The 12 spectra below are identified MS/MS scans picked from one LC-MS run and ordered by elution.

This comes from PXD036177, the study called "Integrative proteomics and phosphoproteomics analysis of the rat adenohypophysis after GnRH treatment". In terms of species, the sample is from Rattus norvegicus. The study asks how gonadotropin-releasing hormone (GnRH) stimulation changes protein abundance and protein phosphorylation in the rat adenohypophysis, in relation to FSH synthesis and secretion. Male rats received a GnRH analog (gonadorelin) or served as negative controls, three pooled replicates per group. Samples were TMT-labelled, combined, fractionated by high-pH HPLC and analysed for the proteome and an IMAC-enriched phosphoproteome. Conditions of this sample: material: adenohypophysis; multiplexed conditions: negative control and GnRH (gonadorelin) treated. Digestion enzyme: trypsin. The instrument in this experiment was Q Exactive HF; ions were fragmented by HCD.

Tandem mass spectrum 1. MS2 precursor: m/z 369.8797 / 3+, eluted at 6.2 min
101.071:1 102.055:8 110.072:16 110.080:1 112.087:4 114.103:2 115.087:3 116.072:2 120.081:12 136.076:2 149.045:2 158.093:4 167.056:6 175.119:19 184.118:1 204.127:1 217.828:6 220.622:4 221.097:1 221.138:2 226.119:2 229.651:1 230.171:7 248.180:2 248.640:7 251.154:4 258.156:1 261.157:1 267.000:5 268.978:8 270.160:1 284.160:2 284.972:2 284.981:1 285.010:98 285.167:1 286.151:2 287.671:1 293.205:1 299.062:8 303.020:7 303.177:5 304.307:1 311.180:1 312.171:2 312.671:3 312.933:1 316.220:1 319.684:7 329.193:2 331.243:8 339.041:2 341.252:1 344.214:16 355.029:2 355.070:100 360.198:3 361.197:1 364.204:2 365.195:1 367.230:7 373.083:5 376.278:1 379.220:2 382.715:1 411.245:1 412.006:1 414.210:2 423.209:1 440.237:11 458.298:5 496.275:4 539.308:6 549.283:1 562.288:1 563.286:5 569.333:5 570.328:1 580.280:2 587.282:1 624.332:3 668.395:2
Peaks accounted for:
y1 +R 175.12
y2 +Q 303.18
y3 +H 440.24
y3²⁺ 220.62
y4 +V 539.31
y4²⁺ 270.16
y6²⁺ +PQ 382.72
b1 +[TMT6plex]-N 344.21
b3 +PQ 569.33
b4 +V 668.40
y1-NH3 158.09
y2-H2O 285.17
y2-NH3 286.15
y3-NH3 423.21
a1 316.22
p-NH3³⁺ 364.20
imm. Q 101.07
imm. H 110.07
imm. R-NH3 112.09
tag ion 230.17
What it could be:
* [TMT6plex]-NPQVHQR: very strong
Modified residues: a TMT 6/10/11-plex tag on the N-terminus; Calculated mass: 1106.6148 Da; Measured neutral mass: 1106.617 Da

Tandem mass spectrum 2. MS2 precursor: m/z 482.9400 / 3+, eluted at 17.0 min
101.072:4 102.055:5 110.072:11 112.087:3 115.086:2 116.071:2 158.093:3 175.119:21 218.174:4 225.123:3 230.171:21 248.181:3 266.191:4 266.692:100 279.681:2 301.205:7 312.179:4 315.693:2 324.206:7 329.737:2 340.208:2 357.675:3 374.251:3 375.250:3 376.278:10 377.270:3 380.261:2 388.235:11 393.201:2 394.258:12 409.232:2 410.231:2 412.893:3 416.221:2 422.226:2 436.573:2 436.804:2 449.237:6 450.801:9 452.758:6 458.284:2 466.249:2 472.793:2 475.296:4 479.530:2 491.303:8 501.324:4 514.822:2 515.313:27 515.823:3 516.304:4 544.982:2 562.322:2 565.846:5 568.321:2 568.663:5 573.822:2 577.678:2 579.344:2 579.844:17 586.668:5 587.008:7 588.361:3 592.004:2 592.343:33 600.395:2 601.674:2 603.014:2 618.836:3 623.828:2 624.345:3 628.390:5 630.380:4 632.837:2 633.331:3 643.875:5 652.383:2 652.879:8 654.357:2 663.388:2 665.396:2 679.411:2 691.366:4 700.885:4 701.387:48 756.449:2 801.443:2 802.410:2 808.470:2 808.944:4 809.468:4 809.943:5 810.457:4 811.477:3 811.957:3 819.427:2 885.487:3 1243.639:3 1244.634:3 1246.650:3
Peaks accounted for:
y1 +R 175.12
y2 +H 312.18
y3 +H 449.24
y3²⁺ 225.12
y4 +I 562.32
y5 +E 691.37
y6 +Q 819.43
b2 +[TMT6plex]-EV 458.28
b4 +GI 628.39
b5 +Q 756.45
b6 +E 885.49
b8²⁺ +IH 568.32
y1-NH3 158.09
a4 600.40
imm. Q 101.07
imm. E 102.06
imm. H 110.07
imm. R-NH3 112.09
tag ion 230.17
What it could be:
* [TMT6plex]-EVGIQEIHHR: very strong
Modified residues: a TMT 6/10/11-plex tag on the N-terminus; Calculated mass: 1445.7942 Da; Measured neutral mass: 1445.798 Da

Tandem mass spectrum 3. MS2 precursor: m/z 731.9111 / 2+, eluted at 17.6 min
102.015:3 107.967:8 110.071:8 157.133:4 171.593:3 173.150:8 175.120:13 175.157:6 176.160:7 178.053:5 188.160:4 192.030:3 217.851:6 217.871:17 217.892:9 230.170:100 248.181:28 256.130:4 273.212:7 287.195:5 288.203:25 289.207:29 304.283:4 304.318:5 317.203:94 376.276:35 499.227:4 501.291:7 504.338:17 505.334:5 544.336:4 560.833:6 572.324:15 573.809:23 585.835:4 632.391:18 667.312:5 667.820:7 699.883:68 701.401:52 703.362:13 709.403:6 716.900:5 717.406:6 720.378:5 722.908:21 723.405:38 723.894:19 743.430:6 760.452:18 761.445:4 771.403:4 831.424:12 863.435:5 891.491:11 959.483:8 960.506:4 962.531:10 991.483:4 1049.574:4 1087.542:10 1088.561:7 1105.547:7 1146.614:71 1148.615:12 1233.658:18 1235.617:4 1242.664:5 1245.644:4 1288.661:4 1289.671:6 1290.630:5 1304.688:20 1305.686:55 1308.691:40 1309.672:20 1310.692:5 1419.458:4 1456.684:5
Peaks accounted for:
y1 +K[TMT6plex] 376.28
y2 +Q 504.34
y3 +Q 632.39
y4 +Q 760.45
y5 +M 891.49
y6 +A 962.53
y8 +PS 1146.61
y8²⁺ 573.81
b1 +[TMT6plex]-S 317.20
b3 +PS 501.29
b4 +A 572.32
b5 +M 703.36
b6 +Q 831.42
b7 +Q 959.48
b8 +Q 1087.54
y4-NH3 743.43
a1 289.21
p-H2O²⁺ 722.91
internal PSA 256.13
tag ion 230.17
What it could be:
* [TMT6plex]-SPSAMQQQK[TMT6plex]: very strong
Modified residues: a TMT 6/10/11-plex tag on the N-terminus and a TMT 6/10/11-plex tag on K9; Calculated mass: 1461.8015 Da; Measured neutral mass: 1461.808 Da

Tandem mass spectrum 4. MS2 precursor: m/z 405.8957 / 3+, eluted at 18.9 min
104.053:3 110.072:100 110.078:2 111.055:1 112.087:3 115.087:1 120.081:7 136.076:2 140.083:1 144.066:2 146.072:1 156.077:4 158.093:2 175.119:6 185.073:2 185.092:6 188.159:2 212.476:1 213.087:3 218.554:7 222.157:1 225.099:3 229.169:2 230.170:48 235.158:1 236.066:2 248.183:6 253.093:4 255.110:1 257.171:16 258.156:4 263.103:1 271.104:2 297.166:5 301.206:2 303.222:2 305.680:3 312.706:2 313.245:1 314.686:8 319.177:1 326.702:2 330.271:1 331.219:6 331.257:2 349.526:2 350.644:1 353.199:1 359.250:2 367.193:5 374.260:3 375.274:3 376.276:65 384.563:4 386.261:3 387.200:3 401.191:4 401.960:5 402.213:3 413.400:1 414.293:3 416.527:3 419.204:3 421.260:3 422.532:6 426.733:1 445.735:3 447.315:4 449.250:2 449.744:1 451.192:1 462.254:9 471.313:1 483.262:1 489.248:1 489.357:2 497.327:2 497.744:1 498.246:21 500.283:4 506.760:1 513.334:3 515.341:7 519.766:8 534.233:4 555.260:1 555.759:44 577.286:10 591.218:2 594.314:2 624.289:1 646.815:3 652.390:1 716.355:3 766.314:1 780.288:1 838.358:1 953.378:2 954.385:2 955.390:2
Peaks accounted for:
y1 +R 175.12
y3 +EM[Oxidation] 451.19
b1 +[TMT6plex]-A 301.21
b2 +L 414.29
b3 +T 515.34
b4 +H 652.39
b4²⁺ 326.70
y1-NH3 158.09
y2-CH4SO 258.16
y3-CH4SO 387.20
y4-CH4SO 500.28
b3-H2O 497.33
p-CH4SO³⁺ 384.56
imm. M 104.05
imm. H 110.07
imm. R-NH3 112.09
tag ion 230.17
What it could be:
* [TMT6plex]-ALTHLEM[Oxidation]R: strong
Modified residues: a TMT 6/10/11-plex tag on the N-terminus and oxidation on M7; Calculated mass: 1214.6644 Da; Measured neutral mass: 1214.665 Da

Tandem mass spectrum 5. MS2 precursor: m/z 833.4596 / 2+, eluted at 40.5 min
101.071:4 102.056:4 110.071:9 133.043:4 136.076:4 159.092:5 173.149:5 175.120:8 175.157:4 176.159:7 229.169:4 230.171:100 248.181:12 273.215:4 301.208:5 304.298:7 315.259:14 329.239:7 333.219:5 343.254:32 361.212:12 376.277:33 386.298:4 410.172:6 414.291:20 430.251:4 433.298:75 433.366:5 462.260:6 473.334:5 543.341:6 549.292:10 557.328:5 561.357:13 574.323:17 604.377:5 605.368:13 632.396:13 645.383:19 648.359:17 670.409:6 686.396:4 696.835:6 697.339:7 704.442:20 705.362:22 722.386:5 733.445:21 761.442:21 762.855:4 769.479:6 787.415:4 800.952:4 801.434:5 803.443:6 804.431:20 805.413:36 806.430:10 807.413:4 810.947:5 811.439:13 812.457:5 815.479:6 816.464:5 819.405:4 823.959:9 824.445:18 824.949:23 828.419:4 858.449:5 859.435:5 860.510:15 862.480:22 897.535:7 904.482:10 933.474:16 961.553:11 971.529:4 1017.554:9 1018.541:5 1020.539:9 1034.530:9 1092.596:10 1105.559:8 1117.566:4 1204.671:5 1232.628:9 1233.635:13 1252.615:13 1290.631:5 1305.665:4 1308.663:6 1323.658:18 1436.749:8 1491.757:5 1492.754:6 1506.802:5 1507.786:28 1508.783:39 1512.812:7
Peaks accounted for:
y1 +K[TMT6plex] 376.28
y2 +G 433.30
y3 +Q 561.36
y4 +A 632.40
y5 +T 733.45
y6 +E 862.48
y7 +V 961.55
y8 +M 1092.60
y9 +C[Carbamidomethyl] 1252.62
y10 +A 1323.66
b1 +[TMT6plex]-L 343.25
b2 +A 414.29
b3 +C[Carbamidomethyl] 574.32
b4 +M 705.36
b5 +V 804.43
b6 +E 933.47
b7 +T 1034.53
b8 +A 1105.56
b10 +QG 1290.63
y10-H2O 1305.67
a1 315.26
a2 386.30
p-H2O²⁺ 824.45
p-NH3²⁺ 824.95
imm. Q 101.07
imm. E 102.06
imm. C(cam) 133.04
tag ion 230.17
What it could be:
* [TMT6plex]-LAC[Carbamidomethyl]MVETAQGK[TMT6plex]: very strong
Modified residues: a TMT 6/10/11-plex tag on the N-terminus, carbamidomethylation on C3 and a TMT 6/10/11-plex tag on K11; Calculated mass: 1664.8995 Da; Measured neutral mass: 1664.905 Da

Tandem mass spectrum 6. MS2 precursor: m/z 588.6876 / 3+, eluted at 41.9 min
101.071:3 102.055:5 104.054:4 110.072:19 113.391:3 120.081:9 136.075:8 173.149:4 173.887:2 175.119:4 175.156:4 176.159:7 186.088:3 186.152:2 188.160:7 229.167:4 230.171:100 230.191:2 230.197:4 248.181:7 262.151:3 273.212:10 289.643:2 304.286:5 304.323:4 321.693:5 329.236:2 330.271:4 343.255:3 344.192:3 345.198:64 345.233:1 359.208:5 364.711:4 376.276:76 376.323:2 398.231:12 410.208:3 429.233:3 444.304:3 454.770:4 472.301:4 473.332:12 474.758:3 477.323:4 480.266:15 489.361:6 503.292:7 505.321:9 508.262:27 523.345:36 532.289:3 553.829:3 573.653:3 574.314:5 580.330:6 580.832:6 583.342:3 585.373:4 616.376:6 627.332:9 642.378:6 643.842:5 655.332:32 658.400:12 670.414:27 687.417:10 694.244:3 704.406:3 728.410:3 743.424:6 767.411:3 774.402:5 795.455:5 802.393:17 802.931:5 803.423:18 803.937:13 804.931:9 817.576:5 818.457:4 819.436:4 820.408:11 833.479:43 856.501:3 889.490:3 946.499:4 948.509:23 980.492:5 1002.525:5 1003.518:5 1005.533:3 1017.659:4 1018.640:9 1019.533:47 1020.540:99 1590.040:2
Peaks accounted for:
y1 +K[TMT6plex] 376.28
y2 +E 505.32
y3 +H 642.38
y3²⁺ 321.69
y4 +T 743.42
y5 +L 856.50
y7²⁺ +HL 553.83
b4 658.40
b5 +H 795.46
b5²⁺ 398.23
b6²⁺ +L 454.77
imm. E 102.06
imm. H 110.07
tag ion 230.17
What it could be:
* [TMT6plex]-SIIDHLLTHEK[TMT6plex]: very strong
Modified residues: a TMT 6/10/11-plex tag on the N-terminus and a TMT 6/10/11-plex tag on K11; Calculated mass: 1763.0347 Da; Measured neutral mass: 1763.041 Da

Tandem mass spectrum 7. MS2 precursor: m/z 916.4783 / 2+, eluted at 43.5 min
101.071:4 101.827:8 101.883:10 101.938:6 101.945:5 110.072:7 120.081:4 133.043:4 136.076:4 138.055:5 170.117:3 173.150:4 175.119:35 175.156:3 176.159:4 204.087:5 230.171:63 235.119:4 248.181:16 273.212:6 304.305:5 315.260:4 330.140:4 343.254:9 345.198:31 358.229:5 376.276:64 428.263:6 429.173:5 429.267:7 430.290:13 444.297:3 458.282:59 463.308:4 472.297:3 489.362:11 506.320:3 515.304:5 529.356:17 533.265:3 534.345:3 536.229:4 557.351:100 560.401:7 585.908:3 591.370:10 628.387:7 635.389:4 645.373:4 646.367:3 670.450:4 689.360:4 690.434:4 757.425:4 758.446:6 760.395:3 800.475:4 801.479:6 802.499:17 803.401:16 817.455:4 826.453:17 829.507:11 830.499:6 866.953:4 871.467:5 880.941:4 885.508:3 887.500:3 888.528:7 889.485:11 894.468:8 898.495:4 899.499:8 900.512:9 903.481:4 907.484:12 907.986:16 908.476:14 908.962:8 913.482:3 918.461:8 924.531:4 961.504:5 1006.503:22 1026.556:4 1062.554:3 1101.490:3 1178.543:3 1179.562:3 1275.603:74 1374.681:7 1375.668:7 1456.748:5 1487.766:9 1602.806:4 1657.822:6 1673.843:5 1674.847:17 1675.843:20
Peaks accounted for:
y1 +R 175.12
y5 533.27
y9 1006.50
y11 +GD 1178.54
y12 +P 1275.60
y13 +V 1374.68
y14 +L 1487.77
b1 +[TMT6plex]-D 345.20
b2 +L 458.28
b3 +V 557.35
b6 +PGD 826.45
b8 +TV 1026.56
b14 1657.82
y3-NH3 330.14
a2 430.29
a3 529.36
p-H2O²⁺ 907.48
imm. C(cam) 133.04
tag ion 230.17
p-H2O²⁺ 13C 907.99
What it could be:
* [TMT6plex]-DLVPGDTVC[Carbamidomethyl]LSVGDR: very strong
Modified residues: a TMT 6/10/11-plex tag on the N-terminus and carbamidomethylation on C9; Calculated mass: 1830.9349 Da; Measured neutral mass: 1830.942 Da

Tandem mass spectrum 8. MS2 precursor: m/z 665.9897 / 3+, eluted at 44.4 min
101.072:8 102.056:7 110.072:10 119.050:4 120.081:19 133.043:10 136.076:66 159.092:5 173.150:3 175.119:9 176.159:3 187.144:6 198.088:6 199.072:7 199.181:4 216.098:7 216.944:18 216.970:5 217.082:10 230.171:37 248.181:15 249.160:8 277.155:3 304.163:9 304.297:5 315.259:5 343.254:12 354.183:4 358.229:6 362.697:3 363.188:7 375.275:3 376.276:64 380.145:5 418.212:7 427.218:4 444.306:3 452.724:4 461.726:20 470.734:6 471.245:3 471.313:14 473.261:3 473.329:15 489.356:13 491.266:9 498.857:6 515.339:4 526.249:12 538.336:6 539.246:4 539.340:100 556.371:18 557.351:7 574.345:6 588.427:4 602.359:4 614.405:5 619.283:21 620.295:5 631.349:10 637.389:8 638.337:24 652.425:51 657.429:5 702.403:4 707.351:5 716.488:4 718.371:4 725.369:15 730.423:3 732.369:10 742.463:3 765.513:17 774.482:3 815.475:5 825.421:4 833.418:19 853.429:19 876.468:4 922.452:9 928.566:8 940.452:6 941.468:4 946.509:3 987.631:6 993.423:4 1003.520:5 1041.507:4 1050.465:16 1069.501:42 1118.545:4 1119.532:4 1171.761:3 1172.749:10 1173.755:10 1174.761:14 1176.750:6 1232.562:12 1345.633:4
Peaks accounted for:
y1 +R 175.12
y2 +E 304.16
y4 +WE 619.28
y5 +I 732.37
y6 +T 833.42
y7 +L 946.51
y8 +G 1003.52
y9 +D 1118.55
b1 +[TMT6plex]-Q 358.23
b2 +I 471.31
b3 +C[Carbamidomethyl] 631.35
b4 +S 718.37
b6 +C[Carbamidomethyl]D 993.42
b7 +G 1050.47
imm. Q 101.07
imm. E 102.06
imm. C(cam) 133.04
imm. W 159.09
tag ion 230.17
What it could be:
* [TMT6plex]-QIC[Carbamidomethyl]SC[Carbamidomethyl]DGLTIWEER: strong
Modified residues: a TMT 6/10/11-plex tag on the N-terminus, carbamidomethylation on C3 and carbamidomethylation on C5; Calculated mass: 1994.9393 Da; Measured neutral mass: 1994.947 Da
Probably co-isolated: [TMT6plex]-SSSFSQSEYLIYK[TMT6plex]/3 at m/z 666.36, with y1 376.28, b3 491.27, y2 539.34, b4 638.34, y3 652.43, b5 725.37, y4 765.51, b6 853.43, y5 928.57, b7 940.45, b8 1069.50, b9 1232.56

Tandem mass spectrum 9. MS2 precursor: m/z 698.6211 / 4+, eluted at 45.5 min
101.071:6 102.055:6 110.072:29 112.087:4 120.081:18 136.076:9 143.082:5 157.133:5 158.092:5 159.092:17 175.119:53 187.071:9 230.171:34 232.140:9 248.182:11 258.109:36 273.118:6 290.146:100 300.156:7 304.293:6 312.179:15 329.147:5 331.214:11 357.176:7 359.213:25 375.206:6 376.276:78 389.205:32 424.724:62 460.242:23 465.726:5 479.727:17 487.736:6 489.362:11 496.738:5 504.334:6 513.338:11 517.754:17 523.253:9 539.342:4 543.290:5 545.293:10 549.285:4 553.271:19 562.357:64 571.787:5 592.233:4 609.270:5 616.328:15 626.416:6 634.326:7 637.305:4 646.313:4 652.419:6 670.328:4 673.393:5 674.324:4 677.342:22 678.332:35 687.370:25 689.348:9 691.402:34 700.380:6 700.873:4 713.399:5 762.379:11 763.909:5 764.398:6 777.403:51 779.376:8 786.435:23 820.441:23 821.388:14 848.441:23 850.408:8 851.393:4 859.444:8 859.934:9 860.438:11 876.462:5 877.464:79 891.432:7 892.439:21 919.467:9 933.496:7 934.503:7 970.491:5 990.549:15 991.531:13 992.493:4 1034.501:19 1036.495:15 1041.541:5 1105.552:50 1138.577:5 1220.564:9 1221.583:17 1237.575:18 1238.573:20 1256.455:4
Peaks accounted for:
y1 +K[TMT6plex] 376.28
y2 +H 513.34
y3 +L 626.42
b1 +[TMT6plex]-E 359.21
b4 +SST 634.33
b5 +Q 762.38
b6 +E 891.43
b7 +T 992.49
y9-NH3²⁺ 700.38
y10-H2O²⁺ 763.91
y10-NH3²⁺ 764.40
y11-H2O²⁺ 820.44
a1 331.21
imm. Q 101.07
imm. E 102.06
imm. H 110.07
imm. Y 136.08
tag ion 230.17
What it could be:
* [TMT6plex]-ESSTQETAALQQQYEEILHK[TMT6plex]: strong
Modified residues: a TMT 6/10/11-plex tag on the N-terminus and a TMT 6/10/11-plex tag on K20; Calculated mass: 2790.4441 Da; Measured neutral mass: 2790.455 Da
Probably co-isolated: [TMT6plex]-EWAAVFGDDR/2 at m/z 697.85, with y1 175.12, y2 290.15, b2 545.29, b3 616.33, b4 687.37, b5 786.44, y8 850.41, b8 1105.55

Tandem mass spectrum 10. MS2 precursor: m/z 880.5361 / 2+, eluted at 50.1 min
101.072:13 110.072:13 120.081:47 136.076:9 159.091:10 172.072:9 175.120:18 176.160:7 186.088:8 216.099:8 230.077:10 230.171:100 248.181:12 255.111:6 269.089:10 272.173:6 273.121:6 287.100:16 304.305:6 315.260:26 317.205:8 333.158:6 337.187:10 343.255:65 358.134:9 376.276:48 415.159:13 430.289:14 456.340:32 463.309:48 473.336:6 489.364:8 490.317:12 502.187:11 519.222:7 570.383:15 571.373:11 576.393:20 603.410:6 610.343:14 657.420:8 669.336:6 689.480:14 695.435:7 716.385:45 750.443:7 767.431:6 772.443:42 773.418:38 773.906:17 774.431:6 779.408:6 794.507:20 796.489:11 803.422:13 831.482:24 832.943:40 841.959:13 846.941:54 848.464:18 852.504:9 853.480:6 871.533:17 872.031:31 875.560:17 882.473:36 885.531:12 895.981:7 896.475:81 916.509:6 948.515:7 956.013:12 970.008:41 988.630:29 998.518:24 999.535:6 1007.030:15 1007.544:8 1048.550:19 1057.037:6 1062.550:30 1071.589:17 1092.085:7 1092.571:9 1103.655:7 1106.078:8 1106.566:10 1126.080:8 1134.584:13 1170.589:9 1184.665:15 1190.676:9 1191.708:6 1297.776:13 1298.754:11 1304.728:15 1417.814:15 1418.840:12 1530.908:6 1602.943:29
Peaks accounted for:
y1 +K[TMT6plex] 376.28
y2 +S 463.31
y3 +I 576.39
y4 +L 689.48
y7 +LGE 988.63
y8 +D 1103.66
y9 +S 1190.68
y10 +N 1304.73
y11 +L 1417.81
b1 +[TMT6plex]-L 343.26
b2 +L 456.34
b3 +N 570.38
b4 +S 657.42
b5 +D 772.44
b6 +L 885.53
b8 +GE 1071.59
b9 +L 1184.67
b10 +I 1297.78
a1 315.26
p-H2O²⁺ 871.53
p-NH3²⁺ 872.03
tag ion 230.17
What it could be:
* [TMT6plex]-LLNSDLGELISK[TMT6plex]: very strong
Modified residues: a TMT 6/10/11-plex tag on the N-terminus and a TMT 6/10/11-plex tag on K12; Calculated mass: 1759.0497 Da; Measured neutral mass: 1759.058 Da

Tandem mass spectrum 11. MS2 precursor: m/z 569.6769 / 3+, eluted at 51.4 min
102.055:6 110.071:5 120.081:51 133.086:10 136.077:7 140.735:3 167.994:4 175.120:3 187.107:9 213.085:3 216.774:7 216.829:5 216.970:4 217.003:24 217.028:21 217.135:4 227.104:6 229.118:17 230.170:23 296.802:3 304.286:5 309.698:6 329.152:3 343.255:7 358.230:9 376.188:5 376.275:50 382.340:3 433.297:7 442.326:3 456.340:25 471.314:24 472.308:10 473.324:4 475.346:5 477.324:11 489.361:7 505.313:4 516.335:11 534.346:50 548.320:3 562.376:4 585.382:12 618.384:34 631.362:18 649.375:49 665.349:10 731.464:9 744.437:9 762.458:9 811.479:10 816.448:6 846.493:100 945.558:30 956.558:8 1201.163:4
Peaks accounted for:
y1 +K[TMT6plex] 376.28
y2 +T 477.32
y3 +G 534.35
y4 +D 649.38
y5 +L 762.46
b1 +[TMT6plex]-Q 358.23
b2 +L 471.31
b3 +F 618.38
b4 +L 731.46
b5 +D 846.49
b6 +V 945.56
y3-H2O 516.34
y4-H2O 631.36
internal LD 229.12
internal FLD 376.19
imm. F 120.08
tag ion 230.17
What it could be:
* [TMT6plex]-QLFLDVLDGTK[TMT6plex]: very strong
Modified residues: a TMT 6/10/11-plex tag on the N-terminus and a TMT 6/10/11-plex tag on K11; Calculated mass: 1706.0020 Da; Measured neutral mass: 1706.009 Da

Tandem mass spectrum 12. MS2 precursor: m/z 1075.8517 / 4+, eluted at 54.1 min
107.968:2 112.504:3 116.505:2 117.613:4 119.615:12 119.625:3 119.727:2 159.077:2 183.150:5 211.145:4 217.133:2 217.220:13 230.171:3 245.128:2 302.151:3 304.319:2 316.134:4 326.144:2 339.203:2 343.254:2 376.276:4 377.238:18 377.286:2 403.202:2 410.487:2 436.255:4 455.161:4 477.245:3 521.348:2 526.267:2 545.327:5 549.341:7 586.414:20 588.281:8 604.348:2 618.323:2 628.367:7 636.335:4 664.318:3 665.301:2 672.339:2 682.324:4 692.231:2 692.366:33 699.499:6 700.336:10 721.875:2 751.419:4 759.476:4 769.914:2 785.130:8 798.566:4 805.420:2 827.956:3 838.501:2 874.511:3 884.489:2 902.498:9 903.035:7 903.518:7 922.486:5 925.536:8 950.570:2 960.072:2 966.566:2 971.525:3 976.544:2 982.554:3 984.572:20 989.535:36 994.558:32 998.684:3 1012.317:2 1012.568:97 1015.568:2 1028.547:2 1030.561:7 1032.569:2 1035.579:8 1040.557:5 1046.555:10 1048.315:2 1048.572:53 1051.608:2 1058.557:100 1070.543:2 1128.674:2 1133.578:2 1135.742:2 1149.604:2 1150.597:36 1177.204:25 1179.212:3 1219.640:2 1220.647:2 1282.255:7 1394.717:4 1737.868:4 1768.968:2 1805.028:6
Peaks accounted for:
y1 +K[TMT6plex] 376.28
y3 +PL 586.41
y4 +L 699.50
y5 +V 798.57
y7 +SI 998.68
y8 +H 1135.74
y14²⁺ 903.04
y18²⁺ 1128.67
y19²⁺ +P 1177.20
y19³⁺ 785.13
y21²⁺ +PL 1282.26
b1 +[TMT6plex]-L 343.25
b4 +SSS 604.35
b5 +F 751.42
b7 +GN 922.49
b8 +L 1035.58
b9 +D 1150.60
b11 +PF 1394.72
b15 1737.87
b9-NH3 1133.58
tag ion 230.17
What it could be:
* [TMT6plex]-LSSSFGNLDPFGTGQPLPPLQIPQQTSQHSIVLPLK[TMT6plex]: very strong
Modified residues: a TMT 6/10/11-plex tag on the N-terminus and a TMT 6/10/11-plex tag on K36; Calculated mass: 4299.3673 Da; Measured neutral mass: 4299.378 Da